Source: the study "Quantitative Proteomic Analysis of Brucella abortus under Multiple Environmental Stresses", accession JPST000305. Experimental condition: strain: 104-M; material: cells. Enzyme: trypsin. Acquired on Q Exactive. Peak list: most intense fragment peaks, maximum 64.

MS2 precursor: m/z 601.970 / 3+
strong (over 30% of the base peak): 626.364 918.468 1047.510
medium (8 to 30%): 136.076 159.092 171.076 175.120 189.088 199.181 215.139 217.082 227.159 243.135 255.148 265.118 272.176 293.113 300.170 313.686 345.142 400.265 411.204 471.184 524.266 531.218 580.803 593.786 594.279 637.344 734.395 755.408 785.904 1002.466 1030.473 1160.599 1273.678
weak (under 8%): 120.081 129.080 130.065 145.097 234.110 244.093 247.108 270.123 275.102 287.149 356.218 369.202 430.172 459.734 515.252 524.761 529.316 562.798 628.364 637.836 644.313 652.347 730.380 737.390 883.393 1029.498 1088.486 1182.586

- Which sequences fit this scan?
  TDQWLLEYEPEKPR [near certain, 99%]

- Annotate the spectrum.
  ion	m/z
imm Y	136.076
imm W	159.092
y1	175.120
a2	189.088
int. LE-CO	215.139
b2	217.082
int. LE	243.135
int. DQ	244.093
y2-NH3	255.148
int. EY-CO	265.118
y2	272.176
int. EY-H2O	275.102
int. EY	293.113
int. WL	300.170
y5++	313.686
b3	345.142
int. LLE	356.218
y6-H2O++	369.202
y3	400.265
int. DQW	430.172
y7++	459.734
y8-H2O++	515.252
y8++	524.266
y4	529.316
b4	531.218
y9++	580.803
y5	626.364
y10++	637.344
b5	644.313
y11++	730.380
y6-H2O	737.390
y6	755.408
y12-NH3++	785.904
y7	918.468
y8-H2O	1029.498
y8-NH3	1030.473
y8	1047.510
y9	1160.599
y10	1273.678

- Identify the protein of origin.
  Oxidoreductase, hypothetical (BruAb1_0738, Q57E22), residues 20 to 33.

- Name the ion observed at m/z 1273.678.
  mz=1273.678; ion=y10; description=the last 10 residues (LLEYEPEKPR), charge 1+